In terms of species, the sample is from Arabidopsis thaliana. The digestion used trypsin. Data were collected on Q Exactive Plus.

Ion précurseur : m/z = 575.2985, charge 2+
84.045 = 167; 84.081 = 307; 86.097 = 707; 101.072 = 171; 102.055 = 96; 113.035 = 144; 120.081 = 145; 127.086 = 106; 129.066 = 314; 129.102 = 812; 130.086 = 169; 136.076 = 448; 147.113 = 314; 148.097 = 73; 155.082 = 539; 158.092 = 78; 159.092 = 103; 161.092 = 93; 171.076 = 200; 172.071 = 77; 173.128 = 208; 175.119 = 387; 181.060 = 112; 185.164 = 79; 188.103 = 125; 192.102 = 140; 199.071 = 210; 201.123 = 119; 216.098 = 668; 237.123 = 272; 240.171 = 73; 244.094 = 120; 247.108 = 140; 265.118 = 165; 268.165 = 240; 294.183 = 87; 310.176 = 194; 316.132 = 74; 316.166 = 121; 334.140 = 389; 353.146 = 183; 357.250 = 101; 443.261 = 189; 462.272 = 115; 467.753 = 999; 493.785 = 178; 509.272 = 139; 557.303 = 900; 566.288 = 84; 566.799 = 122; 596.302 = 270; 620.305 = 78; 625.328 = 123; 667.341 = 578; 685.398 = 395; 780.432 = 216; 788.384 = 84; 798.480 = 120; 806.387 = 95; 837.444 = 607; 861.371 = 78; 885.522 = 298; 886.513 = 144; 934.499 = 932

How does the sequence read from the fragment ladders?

The precursor at m/z 575.2985, charge 2+, has a neutral mass of 1148.582 Da.

y ladder (C-terminus first), start = water + proton (19.018):
y1 147.113: +128.095 = K
y2 310.176: +163.063 = Y
y4 509.272: +199.096 = a gap that could be A + Q
y5 596.302: +87.030 = S
y6 667.341: +71.039 = A
y7 780.432: +113.091 = L/I
y8 837.444: +57.012 = G
y9 934.499: +97.055 = P
Subtracting the last y ion from MH+: 215.09 = a gap that could be N + T, or Q + S

Partial sequence: [215.09 Da]PGLAS[199.096 Da]YK. Leu and Ile weigh the same, so both are written L.

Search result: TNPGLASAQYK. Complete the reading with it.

215.09 = TN (calculated 215.091)
199.096 = AQ (calculated 199.096)
Total: 1148.583 Da calculated, 1148.582 Da from the precursor.

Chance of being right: 0.99
Marked peaks: {"Q-NH3 immonium": 84.045, "K-NH3 immonium": 84.081, "L/I immonium": 86.097, "Q immonium": 101.072, "int PG-CO": 127.086, "y1-H2O": 129.102, "y1-NH3": 130.086, "Y immonium": 136.076, "y1": 147.113, "int PG": 155.082, "a2": 188.103, "b2-NH3": 199.071, "b2": 216.098, "int PGL": 268.165, "y2": 310.176, "b4-NH3": 353.146, "y9^2": 467.753, "y4": 509.272, "precursor-H2O^2": 566.288, "y5": 596.302, "y6": 667.341, "y7": 780.432, "y8": 837.444, "y9": 934.499}